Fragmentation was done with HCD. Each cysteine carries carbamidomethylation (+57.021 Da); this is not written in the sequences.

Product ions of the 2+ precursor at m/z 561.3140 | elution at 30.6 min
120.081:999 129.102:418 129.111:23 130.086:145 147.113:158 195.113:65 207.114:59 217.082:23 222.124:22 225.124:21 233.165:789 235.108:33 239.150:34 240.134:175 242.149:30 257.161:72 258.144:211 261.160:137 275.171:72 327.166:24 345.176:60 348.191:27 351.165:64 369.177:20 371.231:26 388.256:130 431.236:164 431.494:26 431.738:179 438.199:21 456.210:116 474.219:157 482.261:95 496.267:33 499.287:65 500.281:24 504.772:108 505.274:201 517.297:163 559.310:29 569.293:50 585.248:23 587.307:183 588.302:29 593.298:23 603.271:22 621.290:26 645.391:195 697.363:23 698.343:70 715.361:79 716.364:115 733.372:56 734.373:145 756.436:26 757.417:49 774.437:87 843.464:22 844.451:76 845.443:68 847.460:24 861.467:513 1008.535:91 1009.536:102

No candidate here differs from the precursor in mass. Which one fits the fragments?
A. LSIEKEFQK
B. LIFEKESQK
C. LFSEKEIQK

Choose C, LFSEKEIQK. Looking at matched b and y ions, we get 5 for A, 5 for B and 14 for C.

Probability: 99%
Peak identities: y1 147.113; y2 275.171; y3 388.256; y4 517.297; y5 645.391; y6 774.437; y7 861.467; y7^2 431.236; y8 1008.535; y8^2 504.772; b2 261.160; b3 348.191; b6 734.373; b7 847.460; y1-H2O 129.102; y1-NH3 130.086; y2-H2O 257.161; y2-NH3 258.144; y3-NH3 371.231; y4-H2O 499.287; y6-NH3 757.417; y7-H2O 843.464; b5-NH3 588.302; b6-H2O 716.364; a2 233.165; int. FS-CO 207.114; int. SE 217.082; int. FS 235.108; int. IQ 242.149; int. SEK-H2O 327.166; int. SEK 345.176; int. SEKE 474.219; immonium F 120.081; y7^2 isotope 431.738; y8 isotope 1009.536